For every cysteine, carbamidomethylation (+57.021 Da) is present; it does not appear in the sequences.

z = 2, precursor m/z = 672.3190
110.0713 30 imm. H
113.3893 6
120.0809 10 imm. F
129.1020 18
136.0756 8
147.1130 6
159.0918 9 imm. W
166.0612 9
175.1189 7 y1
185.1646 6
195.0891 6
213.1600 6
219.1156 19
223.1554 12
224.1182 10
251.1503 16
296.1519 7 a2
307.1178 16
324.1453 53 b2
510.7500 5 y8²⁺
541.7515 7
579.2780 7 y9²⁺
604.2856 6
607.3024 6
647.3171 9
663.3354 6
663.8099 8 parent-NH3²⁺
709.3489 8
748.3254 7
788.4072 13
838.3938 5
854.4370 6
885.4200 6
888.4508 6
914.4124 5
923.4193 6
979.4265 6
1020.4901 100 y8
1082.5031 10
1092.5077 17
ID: WHPFEPNNFR
Certainty: 99%
Modified residues: none
Matched intensity: 47%
Protein match: C-type mannose receptor 2 (Mrc2, Q64449)
Residues: 465-474
Residues whose order the peaks leave open: P3-F9

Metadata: Taxon: Mus musculus. Sample conditions: material: primary myoblasts; genotype: floxed control (Tnf flox); time: 2 days differentiation; extract: cytoplasmic protein fraction. Proteins were cut into peptides with trypsin. The instrument in this experiment was Orbitrap Exploris 480; ions were fragmented by HCD.